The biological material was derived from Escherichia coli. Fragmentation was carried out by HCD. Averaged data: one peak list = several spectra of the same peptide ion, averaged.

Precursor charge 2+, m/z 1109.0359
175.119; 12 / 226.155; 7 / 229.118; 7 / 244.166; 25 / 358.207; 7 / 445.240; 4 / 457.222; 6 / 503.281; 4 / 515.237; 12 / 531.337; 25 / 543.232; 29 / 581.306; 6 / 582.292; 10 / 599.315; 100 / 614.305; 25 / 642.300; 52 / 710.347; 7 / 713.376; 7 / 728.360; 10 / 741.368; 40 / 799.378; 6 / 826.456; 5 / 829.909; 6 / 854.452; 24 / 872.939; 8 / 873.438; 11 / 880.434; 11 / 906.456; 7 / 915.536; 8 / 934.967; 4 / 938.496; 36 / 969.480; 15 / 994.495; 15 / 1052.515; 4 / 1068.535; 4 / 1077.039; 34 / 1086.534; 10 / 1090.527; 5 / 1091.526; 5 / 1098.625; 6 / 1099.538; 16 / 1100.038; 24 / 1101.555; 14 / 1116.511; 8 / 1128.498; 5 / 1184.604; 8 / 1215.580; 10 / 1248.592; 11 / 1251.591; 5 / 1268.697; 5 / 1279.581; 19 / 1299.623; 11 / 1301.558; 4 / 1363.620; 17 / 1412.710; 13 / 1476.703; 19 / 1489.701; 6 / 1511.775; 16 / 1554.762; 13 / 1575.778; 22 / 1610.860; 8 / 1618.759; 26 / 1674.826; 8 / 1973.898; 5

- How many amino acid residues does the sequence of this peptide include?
  The peptide is 20 residues long.

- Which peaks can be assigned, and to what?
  {"y2-H2O": 226.155, "int. ID": 229.118, "y2": 244.166, "y3": 358.207, "y4": 445.240, "int. YGHV": 457.222, "a5": 515.237, "b5": 543.232, "y6-H2O": 581.306, "y6-NH3": 582.292, "y6": 599.315, "a6": 614.305, "b6": 642.300, "y7-H2O": 710.347, "a7": 713.376, "y7": 728.360, "b7": 741.368, "a8": 826.456, "b8": 854.452, "y16^2+": 906.456, "y17^2+": 934.967, "y9": 938.496, "b9": 969.480, "y10-H2O": 1099.538, "parent-H2O^2+": 1100.038, "y11": 1248.592, "a11": 1251.591, "b11": 1279.581, "y12": 1363.620, "y13": 1476.703, "y14": 1575.778, "b14": 1618.759, "b18": 1973.898}

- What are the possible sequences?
  * GQYGHVVIDMY[Oxidation]PLEPGSNPK - 0.99

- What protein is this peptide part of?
  Elongation factor G (fusA, P0A6M8), residues 513 to 532.

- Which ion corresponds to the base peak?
  m/z 599.315 represents y6, namely the last 6 residues (PGSNPK), charge 1+.